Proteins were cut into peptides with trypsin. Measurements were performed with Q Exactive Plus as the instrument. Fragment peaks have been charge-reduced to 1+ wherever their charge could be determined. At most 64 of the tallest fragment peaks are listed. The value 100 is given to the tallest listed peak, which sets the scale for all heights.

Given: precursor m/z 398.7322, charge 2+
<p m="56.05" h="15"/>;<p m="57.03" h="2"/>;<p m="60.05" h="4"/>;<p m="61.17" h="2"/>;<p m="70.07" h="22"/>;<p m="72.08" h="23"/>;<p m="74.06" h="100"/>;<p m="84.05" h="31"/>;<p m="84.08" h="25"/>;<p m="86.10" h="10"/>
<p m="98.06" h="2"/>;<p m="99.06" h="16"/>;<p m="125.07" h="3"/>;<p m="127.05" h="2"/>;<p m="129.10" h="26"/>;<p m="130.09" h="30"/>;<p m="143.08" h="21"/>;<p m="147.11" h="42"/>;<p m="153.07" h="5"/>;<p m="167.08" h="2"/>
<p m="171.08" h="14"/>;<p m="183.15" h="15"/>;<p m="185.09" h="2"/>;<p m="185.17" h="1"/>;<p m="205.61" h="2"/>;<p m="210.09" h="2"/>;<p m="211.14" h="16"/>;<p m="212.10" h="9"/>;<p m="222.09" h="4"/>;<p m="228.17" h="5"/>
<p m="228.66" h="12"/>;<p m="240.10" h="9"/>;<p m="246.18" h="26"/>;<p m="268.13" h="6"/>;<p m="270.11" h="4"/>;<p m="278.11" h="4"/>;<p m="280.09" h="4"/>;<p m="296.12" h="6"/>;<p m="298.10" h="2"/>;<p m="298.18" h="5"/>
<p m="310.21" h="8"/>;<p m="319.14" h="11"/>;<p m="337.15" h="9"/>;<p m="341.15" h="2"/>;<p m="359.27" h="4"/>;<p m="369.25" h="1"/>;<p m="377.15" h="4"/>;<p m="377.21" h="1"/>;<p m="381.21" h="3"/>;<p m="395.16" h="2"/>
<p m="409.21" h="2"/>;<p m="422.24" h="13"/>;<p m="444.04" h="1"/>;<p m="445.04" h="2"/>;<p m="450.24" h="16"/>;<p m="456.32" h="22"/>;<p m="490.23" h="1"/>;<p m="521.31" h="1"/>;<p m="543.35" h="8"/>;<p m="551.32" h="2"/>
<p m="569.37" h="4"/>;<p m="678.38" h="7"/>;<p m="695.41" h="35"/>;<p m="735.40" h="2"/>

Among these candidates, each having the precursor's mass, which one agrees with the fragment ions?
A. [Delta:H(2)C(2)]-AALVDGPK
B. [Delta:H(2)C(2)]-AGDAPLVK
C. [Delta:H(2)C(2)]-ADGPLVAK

B, i.e. [Delta:H(2)C(2)]-AGDAPLVK.

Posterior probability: 85%
Fragment annotation: 147.11 = y(1), 246.18 = y(2), 359.27 = y(3), 456.32 = y(4), 228.66 = y(4)^2, 98.06 = b(1), 270.11 = b(3), 341.15 = b(4), 129.10 = y(1)-H2O, 130.09 = y(1)-NH3, 228.17 = y(2)-H2O, 310.21 = int. PLV, 70.07 = immonium P, 72.08 = immonium V, 84.08 = immonium K-NH3, 86.10 = immonium L/I